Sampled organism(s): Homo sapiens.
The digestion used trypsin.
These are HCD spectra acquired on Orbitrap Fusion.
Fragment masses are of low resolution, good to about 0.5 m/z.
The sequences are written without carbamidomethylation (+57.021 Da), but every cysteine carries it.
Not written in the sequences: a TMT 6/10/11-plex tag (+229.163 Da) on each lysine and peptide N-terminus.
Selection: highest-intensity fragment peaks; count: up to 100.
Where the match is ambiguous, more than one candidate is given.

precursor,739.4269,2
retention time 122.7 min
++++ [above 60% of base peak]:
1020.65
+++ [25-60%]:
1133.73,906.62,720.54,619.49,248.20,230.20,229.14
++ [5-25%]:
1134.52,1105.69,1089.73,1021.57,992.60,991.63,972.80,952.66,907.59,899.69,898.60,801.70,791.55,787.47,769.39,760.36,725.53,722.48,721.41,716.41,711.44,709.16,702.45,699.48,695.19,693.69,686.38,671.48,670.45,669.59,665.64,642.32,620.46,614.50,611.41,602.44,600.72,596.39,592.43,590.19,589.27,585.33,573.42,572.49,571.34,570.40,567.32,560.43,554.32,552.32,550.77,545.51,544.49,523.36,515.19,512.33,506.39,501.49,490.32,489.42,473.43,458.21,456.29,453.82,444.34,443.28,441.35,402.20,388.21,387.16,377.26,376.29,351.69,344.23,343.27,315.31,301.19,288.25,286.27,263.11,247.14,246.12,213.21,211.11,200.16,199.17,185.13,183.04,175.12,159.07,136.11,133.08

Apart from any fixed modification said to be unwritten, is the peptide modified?
No modification to report.

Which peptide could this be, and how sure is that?
  IYLTADNLVLN - almost certain

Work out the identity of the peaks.
133.08 is y1 +N, 246.12 is y2 +L, 343.27 is b1 +I, 506.39 is b2 +Y, 619.49 is b3 +L, 720.54 is b4 +T, 791.55 is b5 +A, 906.62 is b6 +D, 1020.65 is b7 +N, 1133.73 is b8 +L, 441.35 is y4-NH3, 670.45 is y6-NH3, 702.45 is b4-H2O, 315.31 is a1, 992.60 is a7, 1105.69 is a8, 136.11 is immonium Y, 620.46 is b3 M+1, 671.48 is y6-NH3 M+1, 721.41 is b4 M+1, 907.59 is b6 M+1, 1021.57 is b7 M+1

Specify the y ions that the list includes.
y1 and y2.